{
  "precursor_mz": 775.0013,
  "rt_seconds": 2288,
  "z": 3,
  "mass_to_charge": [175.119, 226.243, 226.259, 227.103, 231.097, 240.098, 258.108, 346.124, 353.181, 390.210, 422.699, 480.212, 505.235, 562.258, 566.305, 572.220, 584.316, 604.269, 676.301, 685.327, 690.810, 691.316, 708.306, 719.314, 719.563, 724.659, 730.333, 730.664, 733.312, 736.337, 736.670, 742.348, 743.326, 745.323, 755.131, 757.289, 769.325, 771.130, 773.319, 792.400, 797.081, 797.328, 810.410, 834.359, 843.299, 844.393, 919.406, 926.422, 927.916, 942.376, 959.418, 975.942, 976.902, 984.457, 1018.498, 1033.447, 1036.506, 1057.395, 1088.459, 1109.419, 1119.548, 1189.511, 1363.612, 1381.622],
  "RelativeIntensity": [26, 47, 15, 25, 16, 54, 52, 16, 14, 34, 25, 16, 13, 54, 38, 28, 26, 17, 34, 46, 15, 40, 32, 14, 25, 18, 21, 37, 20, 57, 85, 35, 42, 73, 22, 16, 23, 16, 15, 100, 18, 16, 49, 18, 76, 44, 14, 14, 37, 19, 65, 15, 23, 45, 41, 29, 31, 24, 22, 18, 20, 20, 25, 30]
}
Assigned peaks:
y1: 175.119
internal-PE: 227.103
internal-ET: 231.097
b2-H2O: 240.098
b2: 258.108
internal-TED: 346.124
b3-H2O: 353.181
y3: 390.210
y8-H3PO4^2: 422.699
y9-H3PO4^2: 480.212
y4: 505.235
y5: 562.258
b5-H2O: 566.305
internal-PETED: 572.220
b5: 584.316
y6: 676.301
b12^2: 691.316
y13-H3PO4^2: 708.306
p-H3PO4^3: 742.348
y7-H3PO4: 745.323
y13^2: 757.289
p-NH3^3: 769.325
b7-H2O: 792.400
b7: 810.410
y7: 843.299
y8-H3PO4: 844.393
y17-H3PO4^2: 927.916
y8: 942.376
y9-H3PO4: 959.418
y17^2: 976.902
y18-H3PO4^2: 984.457
b9-H2O: 1018.498
y18^2: 1033.447
b9: 1036.506
y9: 1057.395
y10-H3PO4: 1088.459
b10-H2O: 1119.548
y11-H3PO4: 1189.511
b12-H2O: 1363.612
b12: 1381.622
Match: EQLGRPEPETEDVS(ph)NGDTNR
How sure: 99%
Alternative assignments: -
Molecular formula: C89H144N29O42P | Theoretical neutral mass: 2321.9761 Da | Error: +2.6 ppm | Matched intensity: 69% | Bonds covered: 13 of 19 | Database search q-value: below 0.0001 | Precursor neutral mass: 2321.982 Da

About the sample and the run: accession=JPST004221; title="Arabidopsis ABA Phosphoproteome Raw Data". Species: Arabidopsis thaliana. The study tracks how the Arabidopsis phosphoproteome responds to abscisic acid over time in shoots and roots. Two-week-old wild-type Col-0 seedlings were treated with 50 µM ABA for 0, 15, 30 and 90 min, with three independent biological replicates per condition. Sample details: strain: Col-0; genotype: wild type; material: root; treatment: abscisic acid (ABA); dose: 50 µM; time: 0 min; extract: phosphopeptide enrichment (HAMMOC). Enzyme used for proteolysis: trypsin. Measured on Q Exactive (HCD).